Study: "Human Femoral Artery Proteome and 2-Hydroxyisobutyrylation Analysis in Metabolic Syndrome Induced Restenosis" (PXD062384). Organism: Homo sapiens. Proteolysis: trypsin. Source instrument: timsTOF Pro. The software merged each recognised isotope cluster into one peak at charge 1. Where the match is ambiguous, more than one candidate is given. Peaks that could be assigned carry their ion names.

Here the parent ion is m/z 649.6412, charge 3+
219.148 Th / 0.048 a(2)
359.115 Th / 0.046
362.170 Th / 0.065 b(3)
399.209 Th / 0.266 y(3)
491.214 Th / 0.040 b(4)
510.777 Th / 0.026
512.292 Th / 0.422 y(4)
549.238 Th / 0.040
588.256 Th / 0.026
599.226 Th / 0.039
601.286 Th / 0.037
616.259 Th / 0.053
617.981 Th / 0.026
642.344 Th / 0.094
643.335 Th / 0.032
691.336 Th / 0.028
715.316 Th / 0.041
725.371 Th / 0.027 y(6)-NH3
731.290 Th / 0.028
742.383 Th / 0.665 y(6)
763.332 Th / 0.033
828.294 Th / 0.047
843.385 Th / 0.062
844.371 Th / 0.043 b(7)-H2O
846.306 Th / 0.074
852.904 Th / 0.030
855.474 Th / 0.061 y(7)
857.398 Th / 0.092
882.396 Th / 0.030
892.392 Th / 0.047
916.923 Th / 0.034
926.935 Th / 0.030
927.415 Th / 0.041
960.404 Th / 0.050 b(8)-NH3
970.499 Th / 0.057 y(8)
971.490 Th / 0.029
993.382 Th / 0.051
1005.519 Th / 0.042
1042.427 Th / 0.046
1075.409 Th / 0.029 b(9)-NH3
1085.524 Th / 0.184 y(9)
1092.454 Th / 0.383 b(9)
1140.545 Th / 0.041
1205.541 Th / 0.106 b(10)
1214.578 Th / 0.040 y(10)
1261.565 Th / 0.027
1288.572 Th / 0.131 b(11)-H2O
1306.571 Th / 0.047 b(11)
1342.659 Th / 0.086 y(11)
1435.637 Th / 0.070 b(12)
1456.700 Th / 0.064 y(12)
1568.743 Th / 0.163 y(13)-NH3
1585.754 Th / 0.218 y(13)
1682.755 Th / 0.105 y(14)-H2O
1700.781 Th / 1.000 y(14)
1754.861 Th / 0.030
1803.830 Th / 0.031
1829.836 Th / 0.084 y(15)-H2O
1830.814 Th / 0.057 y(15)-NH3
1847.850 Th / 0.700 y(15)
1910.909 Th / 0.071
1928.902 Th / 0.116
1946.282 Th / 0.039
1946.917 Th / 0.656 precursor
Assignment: VFDENKEDDLTELSHR 0.99
Mods: none | Monoisotopic mass: 1945.9017 Da | Mass error: +0.0 ppm | Intensity explained: 79% | Backbone bonds with an ion: 13 of 15 | From protein: Protein diaphanous homolog 2 (DIAPH2, O60879) | Location: 379-394 | Species: Homo sapiens | Precursor neutral mass: 1945.902 Da